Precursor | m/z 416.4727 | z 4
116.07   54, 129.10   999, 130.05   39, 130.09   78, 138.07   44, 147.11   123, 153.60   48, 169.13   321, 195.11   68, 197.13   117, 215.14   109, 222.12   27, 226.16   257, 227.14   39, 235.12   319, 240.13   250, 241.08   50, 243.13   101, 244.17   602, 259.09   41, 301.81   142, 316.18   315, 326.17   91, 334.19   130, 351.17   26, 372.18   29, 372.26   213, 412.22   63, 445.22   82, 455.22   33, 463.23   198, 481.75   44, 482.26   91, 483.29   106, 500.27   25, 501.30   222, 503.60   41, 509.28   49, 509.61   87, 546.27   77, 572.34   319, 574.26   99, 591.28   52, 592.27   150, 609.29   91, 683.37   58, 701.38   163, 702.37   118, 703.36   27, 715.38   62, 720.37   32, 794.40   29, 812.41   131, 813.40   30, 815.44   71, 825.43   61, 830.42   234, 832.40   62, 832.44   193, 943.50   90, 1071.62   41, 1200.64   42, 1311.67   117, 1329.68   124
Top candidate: HPVEEKLEEAEKPK
Reliability: very high
Mods: none
Molecular formula: C73H119N19O25
Mass error: -0.5 ppm
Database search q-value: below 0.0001
Species: Sordaria macrospora
Measured neutral mass: 1661.862 Da
Residues whose order the peaks leave open: none
Matched peaks: y(1)-18 129.10, y(1)-17 130.09, y(1) 147.11, int PV-28 169.13, int PV 197.13, int LE-28 215.14, y(2)-18 226.16, y(2)-17 227.14, b(2) 235.12, int EE-18 241.08, int LE 243.13, y(2) 244.17, int EE 259.09, b(3)-18 316.18, int PVE 326.17, b(3) 334.19, int LEE 372.18, y(3) 372.26, precursor-17(4+) 412.22, b(4)-18 445.22, int PVEE 455.22, b(4) 463.23, b(8)(2+) 481.75, y(4)-18 483.29, int EEKL 500.27, y(4) 501.30, y(13)(3+) 509.28, y(13)(3+) M+1 509.61, b(9)(2+) 546.27, y(5) 572.34, b(5)-18 574.26, b(5) 592.27, y(6)-18 683.37, y(6) 701.38, b(6)-18 702.37, b(6) 720.37, y(7)-18 812.41, y(7)-17 813.40, b(7)-18 815.44, y(7) 830.42, y(8) 943.50, y(10) 1200.64, y(11)-18 1311.67, y(11) 1329.68

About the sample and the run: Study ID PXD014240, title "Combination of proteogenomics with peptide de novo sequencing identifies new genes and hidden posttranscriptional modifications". Species of origin: Sordaria macrospora. The sample: strain: R19027 (wild type); genotype: wild type; genome: PRJNA391581; material: mycelium; time: 7 days; medium: BMM liquid medium; method: trypsin digestion, pH 8. The sample was digested using trypsin.